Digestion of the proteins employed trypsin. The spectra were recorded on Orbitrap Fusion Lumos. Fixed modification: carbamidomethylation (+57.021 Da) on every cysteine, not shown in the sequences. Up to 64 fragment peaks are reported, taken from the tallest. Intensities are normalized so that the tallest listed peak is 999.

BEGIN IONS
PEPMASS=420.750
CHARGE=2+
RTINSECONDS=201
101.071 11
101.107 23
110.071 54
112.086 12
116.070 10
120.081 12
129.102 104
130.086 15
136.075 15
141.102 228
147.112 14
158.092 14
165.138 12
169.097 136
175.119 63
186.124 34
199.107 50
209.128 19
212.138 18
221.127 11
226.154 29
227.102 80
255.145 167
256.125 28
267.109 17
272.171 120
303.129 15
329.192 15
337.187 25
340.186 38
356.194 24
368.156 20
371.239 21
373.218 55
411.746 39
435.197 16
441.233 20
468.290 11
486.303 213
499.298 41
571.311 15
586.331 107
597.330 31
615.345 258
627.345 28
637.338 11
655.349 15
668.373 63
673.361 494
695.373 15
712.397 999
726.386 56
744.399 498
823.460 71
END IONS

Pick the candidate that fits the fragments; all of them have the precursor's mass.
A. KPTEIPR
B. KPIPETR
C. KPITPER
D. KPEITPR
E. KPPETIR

D
Matched ions (b and y): 5 for A, 4 for B, 4 for C, 7 for D and 4 for E.

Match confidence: 0.99
Fragment matches: 101.107 a1 | 112.086 R-NH3 immonium | 158.092 y1-NH3 | 175.119 y1 | 199.107 int. TP | 209.128 b2-NH3 | 226.154 b2 | 227.102 int. PE | 255.145 y2-NH3 | 272.171 y2 | 337.187 b3-H2O | 340.186 int. PEI | 356.194 y3-NH3 | 373.218 y3 | 411.746 parent-H2O++ | 441.233 int. PEIT | 468.290 y4-H2O | 486.303 y4 | 597.330 y5-H2O | 615.345 y5 | 695.373 y6-NH3 | 712.397 y6